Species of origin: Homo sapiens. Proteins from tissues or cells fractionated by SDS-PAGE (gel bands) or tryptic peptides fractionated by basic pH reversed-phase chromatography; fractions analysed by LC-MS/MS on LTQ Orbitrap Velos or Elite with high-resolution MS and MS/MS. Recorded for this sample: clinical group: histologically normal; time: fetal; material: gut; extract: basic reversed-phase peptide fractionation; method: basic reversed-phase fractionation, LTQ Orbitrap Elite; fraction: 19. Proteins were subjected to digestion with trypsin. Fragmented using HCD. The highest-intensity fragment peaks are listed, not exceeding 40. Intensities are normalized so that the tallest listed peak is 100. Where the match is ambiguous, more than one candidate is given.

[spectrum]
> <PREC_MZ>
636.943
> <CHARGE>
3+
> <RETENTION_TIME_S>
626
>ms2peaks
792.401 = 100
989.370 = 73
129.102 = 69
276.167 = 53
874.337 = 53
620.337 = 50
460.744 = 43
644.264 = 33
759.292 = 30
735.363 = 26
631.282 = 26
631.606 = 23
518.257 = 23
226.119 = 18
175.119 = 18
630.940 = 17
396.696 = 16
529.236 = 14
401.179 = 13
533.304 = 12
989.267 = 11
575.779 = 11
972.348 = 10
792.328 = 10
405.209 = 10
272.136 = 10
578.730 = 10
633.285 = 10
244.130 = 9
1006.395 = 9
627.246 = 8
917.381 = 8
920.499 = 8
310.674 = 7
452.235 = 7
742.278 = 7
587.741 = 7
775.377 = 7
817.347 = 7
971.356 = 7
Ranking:
* RDEQDDDDKGDSKETR - 0.99
Modifications: none; Calculated monoisotopic mass: 1907.8093 Da; Share of listed intensity explained: 47%; Source protein: Golgi phosphoprotein 3 (GOLPH3, Q9H4A6); Location: 44-59; Precursor neutral mass: 1907.807 Da
Matched peaks:
mz,ion
175.119,y1
276.167,y2
405.209,y3
533.304,y4
620.337,y5
310.674,y5²⁺
735.363,y6
396.696,y7²⁺
460.744,y8²⁺
518.257,y9²⁺
633.285,y11²⁺
272.136,b2
401.179,b3
529.236,b4
644.264,b5
759.292,b6
587.741,b10²⁺
452.235,y8-NH3²⁺
578.730,b10-H2O²⁺
630.940,precursor-H2O³⁺
244.130,internal DK